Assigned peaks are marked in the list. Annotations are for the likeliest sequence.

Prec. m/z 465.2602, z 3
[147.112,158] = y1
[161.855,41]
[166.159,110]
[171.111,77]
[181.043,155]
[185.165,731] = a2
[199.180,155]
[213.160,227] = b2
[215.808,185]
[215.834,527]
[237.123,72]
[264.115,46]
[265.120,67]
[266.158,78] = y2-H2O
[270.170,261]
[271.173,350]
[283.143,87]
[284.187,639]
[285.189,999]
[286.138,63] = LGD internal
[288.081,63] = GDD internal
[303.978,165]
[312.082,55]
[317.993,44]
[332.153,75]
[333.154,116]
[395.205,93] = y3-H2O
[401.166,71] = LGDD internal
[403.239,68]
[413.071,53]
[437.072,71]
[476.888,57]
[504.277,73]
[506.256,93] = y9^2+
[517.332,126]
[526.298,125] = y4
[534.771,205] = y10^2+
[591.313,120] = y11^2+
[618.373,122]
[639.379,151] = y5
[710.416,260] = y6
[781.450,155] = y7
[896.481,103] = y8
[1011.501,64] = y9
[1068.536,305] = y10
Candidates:
1) VLLGDDAALLEHK - near certain
PTMs: none
Formula: C62H104N16O20
Matched intensity: 39%
Bonds covered: 9 of 12
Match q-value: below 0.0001
Organism: Bos taurus
Residues the ladder does not order: V1-L2, L10-H12

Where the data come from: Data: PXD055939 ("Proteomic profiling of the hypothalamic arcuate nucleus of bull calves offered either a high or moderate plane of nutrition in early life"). The sample analysed here came from Bos taurus. The sample: material: hypothalamic arcuate nucleus. The protein sample was treated with trypsin for digestion. For these measurements the instrument was Q Exactive HF and fragmentation was done by HCD.